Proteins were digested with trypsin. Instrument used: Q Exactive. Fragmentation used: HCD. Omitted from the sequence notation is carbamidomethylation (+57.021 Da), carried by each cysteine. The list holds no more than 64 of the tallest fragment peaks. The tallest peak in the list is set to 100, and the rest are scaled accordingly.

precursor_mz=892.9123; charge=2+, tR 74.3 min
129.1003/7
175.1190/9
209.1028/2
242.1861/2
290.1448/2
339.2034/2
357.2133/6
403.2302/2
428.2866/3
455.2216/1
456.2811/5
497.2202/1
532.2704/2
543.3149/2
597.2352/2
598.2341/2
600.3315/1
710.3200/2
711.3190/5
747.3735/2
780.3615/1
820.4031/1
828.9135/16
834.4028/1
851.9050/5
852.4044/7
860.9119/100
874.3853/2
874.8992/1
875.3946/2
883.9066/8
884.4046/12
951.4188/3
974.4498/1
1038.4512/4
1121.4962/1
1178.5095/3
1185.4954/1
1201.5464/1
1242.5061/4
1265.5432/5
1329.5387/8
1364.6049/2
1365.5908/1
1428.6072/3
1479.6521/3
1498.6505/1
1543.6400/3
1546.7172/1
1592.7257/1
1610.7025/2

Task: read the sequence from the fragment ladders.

Precursor neutral mass is 1783.810 Da (m/z 892.9123, charge state 2+).

y series from the C-terminal end, starting value H2O + H+ (19.018):
y1 175.1190: +156.1012 = R
y2 290.1448: +115.0258 = D
y3 403.2302: +113.0854 = L/I
y4 532.2704: +129.0402 = E
y6 780.3615: +248.0911 = possibly M(+15.99) + T (order not shown)
y8 951.4188: +171.0573 = possibly G + N (order not shown)
y9 1038.4512: +87.0324 = S
y10 1185.4954: +147.0442 = M(+15.99)
y11 1242.5061: +57.0107 = G
y12 1329.5387: +87.0326 = S
y13 1428.6072: +99.0685 = V
y14 1543.6400: +115.0328 = D
Remainder from the last y ion to MH+: 241.18 = possibly K + L/I (order not shown)

Start at 1.007 (a proton) and follow the b series from the N-terminus:
b2 242.1861: +241.1788 = possibly K + L/I (order not shown)
b3 357.2133: +115.0272 = D
b4 456.2811: +99.0678 = V
b5 543.3149: +87.0338 = S
b6 600.3315: +57.0166 = G
b7 747.3735: +147.0420 = M(+15.99)
b8 834.4028: +87.0293 = S
b? 1610.7025: +776.2997 = a gap of unknown composition
Beyond the last b ion, up to the whole peptide (MH+, less water): 156.10 = R

Reading, N- to C-terminus: <241.1788>DVSGM[Oxidation]S<171.0573><248.0911>ELDR (unresolved stretches are given as masses). Mass does not tell L from I, so L stands for either.

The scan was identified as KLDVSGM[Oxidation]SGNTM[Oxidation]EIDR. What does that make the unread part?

Gap 241.1788 -> KL (241.179)
Gap 171.0573 -> GN (171.064)
Gap 248.0911 -> TM[Oxidation] (248.083)
The peptide's calculated mass is 1783.808 Da.

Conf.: 0.99
Identified fragments: [(175.1190, "y1"), (290.1448, "y2"), (403.2302, "y3"), (532.2704, "y4"), (780.3615, "y6"), (951.4188, "y8"), (1038.4512, "y9"), (1185.4954, "y10"), (1242.5061, "y11"), (1329.5387, "y12"), (1428.6072, "y13"), (1543.6400, "y14"), (242.1861, "b2"), (357.2133, "b3"), (456.2811, "b4"), (543.3149, "b5"), (600.3315, "b6"), (747.3735, "b7"), (834.4028, "b8"), (1610.7025, "b15"), (974.4498, "y9-CH4SO"), (1178.5095, "y11-CH4SO"), (1265.5432, "y12-CH4SO"), (1364.6049, "y13-CH4SO"), (1592.7257, "y15-CH4SO"), (339.2034, "b3-H2O"), (428.2866, "a4"), (860.9119, "prec-CH4SO²⁺"), (883.9066, "prec-H2O²⁺"), (884.4046, "prec-NH3²⁺")]